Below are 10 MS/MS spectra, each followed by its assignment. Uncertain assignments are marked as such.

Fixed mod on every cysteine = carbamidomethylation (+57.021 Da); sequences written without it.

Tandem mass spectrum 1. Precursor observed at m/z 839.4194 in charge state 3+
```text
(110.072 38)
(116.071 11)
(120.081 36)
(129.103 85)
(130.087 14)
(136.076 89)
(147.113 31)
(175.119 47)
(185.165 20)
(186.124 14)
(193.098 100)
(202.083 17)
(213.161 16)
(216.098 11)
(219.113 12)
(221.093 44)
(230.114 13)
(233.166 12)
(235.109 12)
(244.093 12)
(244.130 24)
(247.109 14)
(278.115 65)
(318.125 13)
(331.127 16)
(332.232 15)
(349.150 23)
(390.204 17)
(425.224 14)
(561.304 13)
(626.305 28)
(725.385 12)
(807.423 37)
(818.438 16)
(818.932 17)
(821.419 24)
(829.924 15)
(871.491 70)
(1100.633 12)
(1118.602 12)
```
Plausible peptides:
1. GYGATSNEVFTSAETKPLEAEGKK picked at isotope +2	0.85
Modifications: none | Calculated mass: 2513.2286 Da | Bonds covered: 8 of 23
Peak identities:
```text
(110.072 38) [none]
(116.071 11) [none]
(120.081 36) [immonium F]
(129.103 85) [y1-H2O+]
(130.087 14) [y1-NH3+]
(136.076 89) [immonium Y]
(147.113 31) [y1+]
(175.119 47) [none]
(185.165 20) [none]
(186.124 14) [internal GK]
(193.098 100) [a2+]
(202.083 17) [internal SN]
(213.161 16) [none]
(216.098 11) [internal NE-CO]
(219.113 12) [none]
(221.093 44) [b2+]
(230.114 13) [internal GAT]
(233.166 12) [none]
(235.109 12) [none]
(244.093 12) [internal NE]
(244.130 24) [none]
(247.109 14) [none]
(278.115 65) [b3+]
(318.125 13) [none]
(331.127 16) [internal SNE]
(332.232 15) [y3+]
(349.150 23) [b4+]
(390.204 17) [none]
(425.224 14) [none]
(561.304 13) [none]
(626.305 28) [none]
(725.385 12) [none]
(807.423 37) [none]
(818.438 16) [y15++]
(818.932 17) [none]
(821.419 24) [none]
(829.924 15) [none]
(871.491 70) [y8+]
(1100.633 12) [y10+]
(1118.602 12) [none]
```

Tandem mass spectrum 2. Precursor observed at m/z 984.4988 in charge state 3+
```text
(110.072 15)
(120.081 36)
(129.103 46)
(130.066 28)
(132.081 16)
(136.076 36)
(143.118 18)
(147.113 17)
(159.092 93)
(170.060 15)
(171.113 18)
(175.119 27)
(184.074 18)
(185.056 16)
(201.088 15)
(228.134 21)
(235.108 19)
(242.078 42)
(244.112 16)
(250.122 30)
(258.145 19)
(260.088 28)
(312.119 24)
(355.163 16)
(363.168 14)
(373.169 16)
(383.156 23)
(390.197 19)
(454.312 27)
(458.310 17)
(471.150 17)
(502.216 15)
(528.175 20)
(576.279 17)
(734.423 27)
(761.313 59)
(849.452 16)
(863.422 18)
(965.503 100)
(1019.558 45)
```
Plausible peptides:
1. DSGLEVAQYAYYDKNTIGLDFEGLIR picked at isotope +1	0.80
2. DSGLEVAQYAYYDKN[+0.9840]TIGLDFEGLIR	0.10
The extra dalton could be deamidation or an isotope peak.
Peak identities for the first candidate:
```text
(110.072 15) [none]
(120.081 36) [immonium F]
(129.103 46) [none]
(130.066 28) [none]
(132.081 16) [none]
(136.076 36) [immonium Y]
(143.118 18) [none]
(147.113 17) [none]
(159.092 93) [none]
(170.060 15) [none]
(171.113 18) [none]
(175.119 27) [y1+]
(184.074 18) [none]
(185.056 16) [b2-H2O+]
(201.088 15) [none]
(228.134 21) [none]
(235.108 19) [none]
(242.078 42) [b3-H2O+]
(244.112 16) [none]
(250.122 30) [none]
(258.145 19) [internal SGL]
(260.088 28) [b3+]
(312.119 24) [none]
(355.163 16) [b4-H2O+]
(363.168 14) [internal AQY]
(373.169 16) [b4+]
(383.156 23) [none]
(390.197 19) [none]
(454.312 27) [none]
(458.310 17) [y4+]
(471.150 17) [none]
(502.216 15) [b5+]
(528.175 20) [none]
(576.279 17) [none]
(734.423 27) [y6+]
(761.313 59) [none]
(849.452 16) [y7+]
(863.422 18) [none]
(965.503 100) [none]
(1019.558 45) [y9+]
```

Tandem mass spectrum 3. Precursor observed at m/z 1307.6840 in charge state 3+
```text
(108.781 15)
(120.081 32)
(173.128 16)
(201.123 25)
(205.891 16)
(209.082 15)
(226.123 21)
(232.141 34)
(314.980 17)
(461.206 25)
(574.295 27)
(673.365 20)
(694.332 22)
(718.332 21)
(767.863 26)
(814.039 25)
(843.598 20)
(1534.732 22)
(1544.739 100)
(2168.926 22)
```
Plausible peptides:
1. VTVFQQPHYSEAFITSILLSIPEGAEGAFLVIGGDGR picked at isotope +2	0.60
Peak identities:
```text
(108.781 15) [none]
(120.081 32) [immonium F]
(173.128 16) [a2+]
(201.123 25) [b2+]
(205.891 16) [none]
(209.082 15) [none]
(226.123 21) [none]
(232.141 34) [y2+]
(314.980 17) [none]
(461.206 25) [y5+]
(574.295 27) [y6+]
(673.365 20) [y7+]
(694.332 22) [b12++]
(718.332 21) [none]
(767.863 26) [b13++]
(814.039 25) [none]
(843.598 20) [none]
(1534.732 22) [b13+]
(1544.739 100) [none]
(2168.926 22) [none]
```

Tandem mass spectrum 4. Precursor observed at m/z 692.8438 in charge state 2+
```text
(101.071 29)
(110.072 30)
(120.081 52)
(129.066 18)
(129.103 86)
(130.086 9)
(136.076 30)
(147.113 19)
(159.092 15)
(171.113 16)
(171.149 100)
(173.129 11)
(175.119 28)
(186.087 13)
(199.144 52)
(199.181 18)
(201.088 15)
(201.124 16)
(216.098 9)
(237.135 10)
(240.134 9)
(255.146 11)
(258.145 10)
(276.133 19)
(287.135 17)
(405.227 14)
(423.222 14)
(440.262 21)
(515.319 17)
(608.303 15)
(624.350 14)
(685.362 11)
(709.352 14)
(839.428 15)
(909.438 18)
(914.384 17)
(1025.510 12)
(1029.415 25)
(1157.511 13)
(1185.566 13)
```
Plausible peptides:
1. IIKDCFSDMVR picked at isotope +1	0.90
Modifications: only the fixed ones | Calculated mass: 1382.6686 Da | Bonds covered: 5 of 10
Peak identities:
```text
(101.071 29) [none]
(110.072 30) [none]
(120.081 52) [immonium F]
(129.066 18) [none]
(129.103 86) [none]
(130.086 9) [none]
(136.076 30) [none]
(147.113 19) [none]
(159.092 15) [none]
(171.113 16) [none]
(171.149 100) [none]
(173.129 11) [none]
(175.119 28) [y1+]
(186.087 13) [none]
(199.144 52) [none]
(199.181 18) [a2+]
(201.088 15) [none]
(201.124 16) [none]
(216.098 9) [none]
(237.135 10) [none]
(240.134 9) [none]
(255.146 11) [none]
(258.145 10) [none]
(276.133 19) [none]
(287.135 17) [none]
(405.227 14) [y3+]
(423.222 14) [none]
(440.262 21) [none]
(515.319 17) [none]
(608.303 15) [none]
(624.350 14) [none]
(685.362 11) [none]
(709.352 14) [none]
(839.428 15) [none]
(909.438 18) [none]
(914.384 17) [y7+]
(1025.510 12) [none]
(1029.415 25) [y8+]
(1157.511 13) [y9+]
(1185.566 13) [none]
```

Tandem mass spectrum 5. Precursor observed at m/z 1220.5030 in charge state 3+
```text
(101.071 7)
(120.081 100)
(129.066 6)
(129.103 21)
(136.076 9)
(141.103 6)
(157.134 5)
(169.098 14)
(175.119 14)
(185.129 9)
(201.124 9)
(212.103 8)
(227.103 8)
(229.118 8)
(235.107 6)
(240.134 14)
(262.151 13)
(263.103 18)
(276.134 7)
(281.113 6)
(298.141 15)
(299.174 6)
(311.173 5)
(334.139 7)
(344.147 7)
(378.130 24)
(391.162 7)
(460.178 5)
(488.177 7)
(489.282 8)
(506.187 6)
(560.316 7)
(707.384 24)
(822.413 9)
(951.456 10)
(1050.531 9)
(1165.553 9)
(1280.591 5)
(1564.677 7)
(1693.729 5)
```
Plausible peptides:
1. GAFDDLDDEFADLEDAKEGS[+79.9663]SADDVEDFANISR picked at isotope +1	0.50
2. GAFDDLDDEFADLEDAKEGSS[+79.9663]ADDVEDFANISR picked at isotope +1	0.45
Localization is not certain.
Peak identities for the first candidate:
```text
(101.071 7) [a2+]
(120.081 100) [immonium F]
(129.066 6) [b2+]
(129.103 21) [none]
(136.076 9) [none]
(141.103 6) [none]
(157.134 5) [none]
(169.098 14) [none]
(175.119 14) [y1+]
(185.129 9) [none]
(201.124 9) [internal IS]
(212.103 8) [none]
(227.103 8) [none]
(229.118 8) [internal DL]
(235.107 6) [internal FD-CO]
(240.134 14) [none]
(262.151 13) [y2+]
(263.103 18) [internal FD]
(276.134 7) [b3+]
(281.113 6) [none]
(298.141 15) [none]
(299.174 6) [internal ANI]
(311.173 5) [none]
(334.139 7) [internal AFD]
(344.147 7) [internal DDL]
(378.130 24) [internal FDD]
(391.162 7) [b4+]
(460.178 5) [none]
(488.177 7) [b5-H2O+]
(489.282 8) [y4+]
(506.187 6) [b5+]
(560.316 7) [y5+]
(707.384 24) [y6+]
(822.413 9) [y7+]
(951.456 10) [y8+]
(1050.531 9) [y9+]
(1165.553 9) [y10+]
(1280.591 5) [y11+]
(1564.677 7) [y15-H3PO4+]
(1693.729 5) [y16-H3PO4+]
```

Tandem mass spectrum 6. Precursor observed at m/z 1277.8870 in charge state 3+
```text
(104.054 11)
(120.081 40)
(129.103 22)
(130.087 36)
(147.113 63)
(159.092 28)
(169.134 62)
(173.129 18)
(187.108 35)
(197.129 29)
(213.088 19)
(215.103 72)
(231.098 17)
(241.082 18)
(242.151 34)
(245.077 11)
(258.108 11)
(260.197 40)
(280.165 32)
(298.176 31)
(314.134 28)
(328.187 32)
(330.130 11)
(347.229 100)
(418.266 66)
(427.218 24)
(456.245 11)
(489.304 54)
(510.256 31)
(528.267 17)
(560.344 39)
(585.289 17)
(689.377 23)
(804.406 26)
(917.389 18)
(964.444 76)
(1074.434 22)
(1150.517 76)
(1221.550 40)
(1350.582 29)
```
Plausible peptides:
1. DVLQEEDNMEDFLNPVTETMEEAWCDEAAASLK picked at isotope +2	0.90
2. DVLQEEDNMEDFLN[+0.9840]PVTETMEEAWCDEAAASLK picked at isotope +1	0.10
The extra dalton could be deamidation or an isotope peak.
Modifications: only the fixed ones | Calculated mass: 3828.6329 Da | Bonds covered: 16 of 32
Peak identities for the first candidate:
```text
(104.054 11) [immonium M]
(120.081 40) [immonium F]
(129.103 22) [y1-H2O+]
(130.087 36) [y1-NH3+]
(147.113 63) [y1+]
(159.092 28) [immonium W]
(169.134 62) [internal PV-CO]
(173.129 18) [none]
(187.108 35) [a2+]
(197.129 29) [internal PV]
(213.088 19) [internal TE-H2O]
(215.103 72) [b2+]
(231.098 17) [internal TE]
(241.082 18) [none]
(242.151 34) [internal LQ]
(245.077 11) [internal ED]
(258.108 11) [internal QE]
(260.197 40) [y2+]
(280.165 32) [internal PVT-H2O]
(298.176 31) [internal PVT]
(314.134 28) [none]
(328.187 32) [b3+]
(330.130 11) [internal EEA]
(347.229 100) [y3+]
(418.266 66) [y4+]
(427.218 24) [internal PVTE]
(456.245 11) [b4+]
(489.304 54) [y5+]
(510.256 31) [none]
(528.267 17) [internal PVTET]
(560.344 39) [y6+]
(585.289 17) [b5+]
(689.377 23) [y7+]
(804.406 26) [y8+]
(917.389 18) [none]
(964.444 76) [y9+]
(1074.434 22) [b9+]
(1150.517 76) [y10+]
(1221.550 40) [y11+]
(1350.582 29) [none]
```

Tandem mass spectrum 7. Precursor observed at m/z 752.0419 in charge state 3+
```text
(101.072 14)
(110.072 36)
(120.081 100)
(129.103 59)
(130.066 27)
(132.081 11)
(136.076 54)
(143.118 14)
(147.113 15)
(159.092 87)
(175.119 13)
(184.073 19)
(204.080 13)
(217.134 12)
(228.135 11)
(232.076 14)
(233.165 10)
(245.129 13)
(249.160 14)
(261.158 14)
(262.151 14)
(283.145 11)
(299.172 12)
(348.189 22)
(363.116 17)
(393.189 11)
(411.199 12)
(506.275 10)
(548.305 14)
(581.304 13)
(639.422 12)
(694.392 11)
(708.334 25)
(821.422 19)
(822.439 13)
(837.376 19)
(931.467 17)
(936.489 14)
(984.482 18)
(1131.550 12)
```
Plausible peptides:
1. ATHTIGLQNWFYICSLSNK picked at isotope +1	0.99
Modifications: only the fixed ones | Calculated mass: 2252.1048 Da | Bonds covered: 13 of 18
Peak identities:
```text
(101.072 14) [immonium Q]
(110.072 36) [immonium H]
(120.081 100) [immonium F]
(129.103 59) [y1-H2O+]
(130.066 27) [none]
(132.081 11) [none]
(136.076 54) [immonium Y]
(143.118 14) [none]
(147.113 15) [y1+]
(159.092 87) [immonium W]
(175.119 13) [none]
(184.073 19) [none]
(204.080 13) [none]
(217.134 12) [none]
(228.135 11) [none]
(232.076 14) [none]
(233.165 10) [none]
(245.129 13) [none]
(249.160 14) [none]
(261.158 14) [y2+]
(262.151 14) [none]
(283.145 11) [none]
(299.172 12) [internal GLQ]
(348.189 22) [y3+]
(363.116 17) [none]
(393.189 11) [b4-H2O+]
(411.199 12) [b4+]
(506.275 10) [b5-H2O+]
(548.305 14) [y5+]
(581.304 13) [b6+]
(639.422 12) [none]
(694.392 11) [b7+]
(708.334 25) [y6+]
(821.422 19) [y7+]
(822.439 13) [b8+]
(837.376 19) [none]
(931.467 17) [none]
(936.489 14) [b9+]
(984.482 18) [y8+]
(1131.550 12) [y9+]
```

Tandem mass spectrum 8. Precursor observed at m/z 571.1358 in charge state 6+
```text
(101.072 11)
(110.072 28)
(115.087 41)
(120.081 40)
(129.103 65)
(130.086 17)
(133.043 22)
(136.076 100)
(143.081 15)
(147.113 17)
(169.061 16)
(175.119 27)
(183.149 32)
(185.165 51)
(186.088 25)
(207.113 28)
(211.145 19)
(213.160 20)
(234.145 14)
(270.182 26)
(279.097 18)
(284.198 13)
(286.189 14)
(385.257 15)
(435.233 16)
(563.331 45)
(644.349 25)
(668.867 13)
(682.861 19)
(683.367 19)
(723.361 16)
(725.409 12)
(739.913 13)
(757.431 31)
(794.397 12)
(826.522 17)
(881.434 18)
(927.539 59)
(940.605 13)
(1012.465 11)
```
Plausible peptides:
1. AAYDVTLKPHHSFLIKPIFSAAMSACPYRK picked at isotope +2	0.60
Peak identities:
```text
(101.072 11) [none]
(110.072 28) [immonium H]
(115.087 41) [a2+]
(120.081 40) [immonium F]
(129.103 65) [y1-H2O+]
(130.086 17) [y1-NH3+]
(133.043 22) [immonium C(cam)]
(136.076 100) [immonium Y]
(143.081 15) [b2+]
(147.113 17) [y1+]
(169.061 16) [none]
(175.119 27) [none]
(183.149 32) [none]
(185.165 51) [none]
(186.088 25) [none]
(207.113 28) [none]
(211.145 19) [none]
(213.160 20) [none]
(234.145 14) [none]
(270.182 26) [none]
(279.097 18) [none]
(284.198 13) [none]
(286.189 14) [y2-NH3+]
(385.257 15) [none]
(435.233 16) [none]
(563.331 45) [y4+]
(644.349 25) [none]
(668.867 13) [none]
(682.861 19) [none]
(683.367 19) [none]
(723.361 16) [y5+]
(725.409 12) [none]
(739.913 13) [none]
(757.431 31) [none]
(794.397 12) [y6+]
(826.522 17) [none]
(881.434 18) [y7+]
(927.539 59) [none]
(940.605 13) [none]
(1012.465 11) [y8+]
```

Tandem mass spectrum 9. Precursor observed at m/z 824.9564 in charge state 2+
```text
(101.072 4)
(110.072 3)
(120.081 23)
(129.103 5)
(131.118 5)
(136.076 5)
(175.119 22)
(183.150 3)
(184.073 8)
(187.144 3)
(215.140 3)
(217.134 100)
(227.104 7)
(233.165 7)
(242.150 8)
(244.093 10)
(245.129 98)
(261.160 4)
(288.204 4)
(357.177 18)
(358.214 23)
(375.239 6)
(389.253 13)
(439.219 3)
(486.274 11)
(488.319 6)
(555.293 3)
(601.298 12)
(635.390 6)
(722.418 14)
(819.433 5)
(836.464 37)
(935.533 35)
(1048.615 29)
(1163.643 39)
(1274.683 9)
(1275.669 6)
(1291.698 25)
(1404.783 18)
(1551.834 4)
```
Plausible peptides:
1. PFLQDLVNSFVTIR	0.99
Modifications: none | Calculated mass: 1647.8984 Da | Precursor error: -0.1 ppm | Bonds covered: 12 of 13
Peak identities:
```text
(101.072 4) [immonium Q]
(110.072 3) [none]
(120.081 23) [immonium F]
(129.103 5) [none]
(131.118 5) [none]
(136.076 5) [none]
(175.119 22) [y1+]
(183.150 3) [none]
(184.073 8) [none]
(187.144 3) [internal TI-CO]
(215.140 3) [internal TI]
(217.134 100) [a2+]
(227.104 7) [none]
(233.165 7) [internal FL-CO]
(242.150 8) [internal LQ]
(244.093 10) [internal QD]
(245.129 98) [b2+]
(261.160 4) [internal FL]
(288.204 4) [y2+]
(357.177 18) [internal LQD]
(358.214 23) [b3+]
(375.239 6) [none]
(389.253 13) [y3+]
(439.219 3) [none]
(486.274 11) [b4+]
(488.319 6) [y4+]
(555.293 3) [none]
(601.298 12) [b5+]
(635.390 6) [y5+]
(722.418 14) [y6+]
(819.433 5) [y7-NH3+]
(836.464 37) [y7+]
(935.533 35) [y8+]
(1048.615 29) [y9+]
(1163.643 39) [y10+]
(1274.683 9) [y11-NH3+]
(1275.669 6) [none]
(1291.698 25) [y11+]
(1404.783 18) [y12+]
(1551.834 4) [none]
```

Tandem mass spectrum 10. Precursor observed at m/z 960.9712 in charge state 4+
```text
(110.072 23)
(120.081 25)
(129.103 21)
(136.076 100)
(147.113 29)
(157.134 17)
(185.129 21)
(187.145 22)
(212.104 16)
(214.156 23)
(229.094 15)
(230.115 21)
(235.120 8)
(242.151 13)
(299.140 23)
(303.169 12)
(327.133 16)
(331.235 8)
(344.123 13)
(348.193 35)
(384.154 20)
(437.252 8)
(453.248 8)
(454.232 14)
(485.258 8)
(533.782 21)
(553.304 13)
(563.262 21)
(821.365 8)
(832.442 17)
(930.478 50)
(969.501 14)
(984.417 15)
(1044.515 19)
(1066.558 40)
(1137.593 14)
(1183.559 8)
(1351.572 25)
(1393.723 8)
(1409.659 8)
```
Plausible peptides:
1. TLGPNDGPN[+0.9840]TSPSAPAPRPDPTTASGFVAPHTIDQLDK	0.20
2. TLGPN[+0.9840]DGPNTSPSAPAPRPDPTTASGFVAPHTIDQLDK	0.20
3. TLGPNDGPNTSPSAPAPRPDPTTASGFVAPHTIDQLDK picked at isotope +1	0.15
The extra dalton could be deamidation or an isotope peak.
Peak identities for the first candidate:
```text
(110.072 23) [immonium H]
(120.081 25) [immonium F]
(129.103 21) [y1-H2O+]
(136.076 100) [none]
(147.113 29) [y1+]
(157.134 17) [none]
(185.129 21) [none]
(187.145 22) [a2+]
(212.104 16) [none]
(214.156 23) [none]
(229.094 15) [none]
(230.115 21) [none]
(235.120 8) [none]
(242.151 13) [none]
(299.140 23) [none]
(303.169 12) [none]
(327.133 16) [internal PND]
(331.235 8) [none]
(344.123 13) [none]
(348.193 35) [none]
(384.154 20) [internal GPND]
(437.252 8) [none]
(453.248 8) [none]
(454.232 14) [none]
(485.258 8) [y8++]
(533.782 21) [y9++]
(553.304 13) [none]
(563.262 21) [none]
(821.365 8) [none]
(832.442 17) [y7+]
(930.478 50) [none]
(969.501 14) [y8+]
(984.417 15) [none]
(1044.515 19) [none]
(1066.558 40) [y9+]
(1137.593 14) [y10+]
(1183.559 8) [none]
(1351.572 25) [none]
(1393.723 8) [y27++]
(1409.659 8) [none]
```

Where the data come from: The sample originates from Neurospora crassa. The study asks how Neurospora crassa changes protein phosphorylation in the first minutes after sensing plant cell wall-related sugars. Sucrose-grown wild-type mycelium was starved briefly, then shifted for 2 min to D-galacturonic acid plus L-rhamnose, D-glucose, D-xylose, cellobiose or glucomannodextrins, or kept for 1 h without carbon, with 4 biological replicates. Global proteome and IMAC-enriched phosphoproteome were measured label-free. The proteins were cleaved with trypsin. Note that the instrument was Q Exactive.